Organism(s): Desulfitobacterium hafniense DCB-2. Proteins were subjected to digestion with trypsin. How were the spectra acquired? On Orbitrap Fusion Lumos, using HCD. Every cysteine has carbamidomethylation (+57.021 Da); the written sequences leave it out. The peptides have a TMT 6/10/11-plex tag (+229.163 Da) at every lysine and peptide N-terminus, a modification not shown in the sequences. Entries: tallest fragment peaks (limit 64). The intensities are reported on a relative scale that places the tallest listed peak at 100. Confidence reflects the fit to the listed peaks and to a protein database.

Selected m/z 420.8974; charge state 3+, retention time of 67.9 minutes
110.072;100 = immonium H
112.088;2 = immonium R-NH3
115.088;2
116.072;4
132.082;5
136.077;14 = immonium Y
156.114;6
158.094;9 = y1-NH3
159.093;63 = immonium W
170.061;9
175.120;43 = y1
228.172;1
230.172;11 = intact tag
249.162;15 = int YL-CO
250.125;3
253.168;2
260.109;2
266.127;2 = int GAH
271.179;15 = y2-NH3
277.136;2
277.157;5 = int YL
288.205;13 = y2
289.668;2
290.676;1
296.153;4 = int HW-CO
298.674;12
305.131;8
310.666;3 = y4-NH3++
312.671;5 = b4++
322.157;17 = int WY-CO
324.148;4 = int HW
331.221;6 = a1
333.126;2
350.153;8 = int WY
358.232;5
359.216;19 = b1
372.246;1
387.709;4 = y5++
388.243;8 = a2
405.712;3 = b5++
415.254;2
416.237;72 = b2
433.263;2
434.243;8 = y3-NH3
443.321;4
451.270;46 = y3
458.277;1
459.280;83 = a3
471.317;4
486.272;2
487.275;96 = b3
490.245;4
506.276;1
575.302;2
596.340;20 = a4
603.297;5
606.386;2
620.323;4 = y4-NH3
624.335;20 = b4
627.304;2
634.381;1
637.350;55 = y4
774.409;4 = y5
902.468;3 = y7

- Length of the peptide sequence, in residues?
  Residue count: 8.

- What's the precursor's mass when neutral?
  1259.670 Da, calculated as (m/z − 1.00728) × 3.

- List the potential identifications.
  EGAHWYLR
Posterior probability: 99%

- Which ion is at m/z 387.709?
  That's y5++ at m/z 387.709, in other words the last 5 residues (HWYLR), charge 2+.